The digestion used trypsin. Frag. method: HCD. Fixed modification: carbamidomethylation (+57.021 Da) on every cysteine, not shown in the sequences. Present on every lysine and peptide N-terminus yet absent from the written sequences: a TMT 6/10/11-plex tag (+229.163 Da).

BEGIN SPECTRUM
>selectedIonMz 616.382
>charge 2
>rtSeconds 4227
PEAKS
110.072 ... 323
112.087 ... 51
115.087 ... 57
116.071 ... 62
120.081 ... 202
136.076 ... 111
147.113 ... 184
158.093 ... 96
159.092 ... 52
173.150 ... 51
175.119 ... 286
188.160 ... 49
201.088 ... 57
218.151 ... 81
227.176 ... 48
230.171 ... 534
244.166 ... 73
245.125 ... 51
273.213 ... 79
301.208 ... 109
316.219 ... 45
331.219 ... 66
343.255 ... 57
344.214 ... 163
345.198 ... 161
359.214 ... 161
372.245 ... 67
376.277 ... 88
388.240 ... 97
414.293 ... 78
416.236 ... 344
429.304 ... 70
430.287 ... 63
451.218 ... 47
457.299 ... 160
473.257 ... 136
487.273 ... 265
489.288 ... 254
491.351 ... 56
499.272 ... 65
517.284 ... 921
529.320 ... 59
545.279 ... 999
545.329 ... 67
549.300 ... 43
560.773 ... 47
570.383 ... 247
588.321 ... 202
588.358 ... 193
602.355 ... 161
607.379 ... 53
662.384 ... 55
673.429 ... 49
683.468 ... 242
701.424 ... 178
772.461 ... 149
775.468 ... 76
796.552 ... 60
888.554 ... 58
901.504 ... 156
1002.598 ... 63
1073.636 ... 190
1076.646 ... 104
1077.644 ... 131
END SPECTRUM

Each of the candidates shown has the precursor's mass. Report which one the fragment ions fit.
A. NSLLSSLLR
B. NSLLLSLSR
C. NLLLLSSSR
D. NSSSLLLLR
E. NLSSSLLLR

NLLLLSSSR, listed as C.

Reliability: 99%
Interpreted peaks: 175.119: y1+, 549.300: y5+, 662.384: y6+, 775.468: y7+, 388.240: y7++, 888.554: y8+, 344.214: b1+, 457.299: b2+, 570.383: b3+, 683.468: b4+, 796.552: b5+, 158.093: y1-NH3+, 245.125: y2-NH3+, 316.219: a1+, 429.304: a2+, 607.379: precursor-H2O++, 112.087: Imm-R-NH3, 230.171: cleaved tag